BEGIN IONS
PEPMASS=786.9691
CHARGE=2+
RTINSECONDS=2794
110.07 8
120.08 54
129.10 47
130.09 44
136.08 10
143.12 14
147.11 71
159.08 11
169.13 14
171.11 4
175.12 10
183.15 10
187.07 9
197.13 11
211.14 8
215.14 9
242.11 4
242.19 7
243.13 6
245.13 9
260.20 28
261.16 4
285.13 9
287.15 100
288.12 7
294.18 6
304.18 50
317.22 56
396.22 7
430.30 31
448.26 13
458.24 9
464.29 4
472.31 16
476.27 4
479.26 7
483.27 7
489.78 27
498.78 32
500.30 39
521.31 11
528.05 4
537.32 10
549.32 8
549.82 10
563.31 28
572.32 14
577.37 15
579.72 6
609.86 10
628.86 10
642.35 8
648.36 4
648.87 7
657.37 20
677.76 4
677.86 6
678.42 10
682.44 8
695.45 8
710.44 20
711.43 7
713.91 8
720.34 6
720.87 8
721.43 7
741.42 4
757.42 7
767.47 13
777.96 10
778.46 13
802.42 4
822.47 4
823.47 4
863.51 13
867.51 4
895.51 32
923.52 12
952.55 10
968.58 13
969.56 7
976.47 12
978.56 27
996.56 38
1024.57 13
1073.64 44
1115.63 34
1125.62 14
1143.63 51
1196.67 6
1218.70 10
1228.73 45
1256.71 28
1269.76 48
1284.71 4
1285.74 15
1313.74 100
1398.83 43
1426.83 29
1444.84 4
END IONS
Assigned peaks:
y1: 147.11
y2: 260.20
y3: 317.22
y4: 430.30
y5: 577.37
y6: 678.42
y8: 863.51
y10: 1073.64
y10^2: 537.32
y12: 1269.76
b2: 304.18
b4: 500.30
b6: 710.44
b7: 767.47
b8: 895.51
b8^2: 448.26
b9: 996.56
b9^2: 498.78
b10: 1143.63
b10^2: 572.32
b11: 1256.71
b11^2: 628.86
b12: 1313.74
b12^2: 657.37
b13: 1426.83
b13^2: 713.91
y1-H2O: 129.10
y1-NH3: 130.09
y2-H2O: 242.19
b2-NH3: 287.15
b4-NH3: 483.27
b9-H2O: 978.56
b9-H2O^2: 489.78
b10-H2O: 1125.62
b10-H2O^2: 563.31
b12-H2O^2: 648.36
b12-NH3^2: 648.87
a4: 472.31
a6: 682.44
a10: 1115.63
a11: 1228.73
a12: 1285.74
a13: 1398.83
precursor-H2O^2: 777.96
precursor-NH3^2: 778.46
internal-LG-CO: 143.12
internal-PV-CO: 169.13
internal-LG: 171.11
internal-PL-CO: 183.15
internal-PV: 197.13
internal-PL: 211.14
internal-FL: 261.16
internal-PVP: 294.18
internal-PLGQ: 396.22
internal-PVPLG: 464.29
F immonium: 120.08
Top hit: FRPVPLGQTFLGIK 0.99
PTMs: none; Elemental formula: C76H121N19O17; Backbone bonds with an ion: 10 of 13; Taxon: Homo sapiens; Stretches of unproven order: F1-R2, P3-V4, P5-L6

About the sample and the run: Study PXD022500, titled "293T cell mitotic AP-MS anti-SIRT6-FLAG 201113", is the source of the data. The sample was sourced from Homo sapiens. The study asks how SIRT6 and the anaphase-promoting complex (APC/C) regulate each other during mitosis. HEK293T cells stably expressing FLAG-tagged SIRT6 or an empty vector were arrested in mitosis with paclitaxel, and anti-FLAG immunoprecipitates were analysed by affinity purification mass spectrometry to find SIRT6 interaction partners. The sample: strain: HEK293T; material: cells; treatment: paclitaxel (mitotic arrest); time: mitosis; medium: DMEM with 10% fetal bovine serum; extract: anti-FLAG immunoprecipitation, in-gel digest. Digested with trypsin. Acquired on Q Exactive HF with HCD.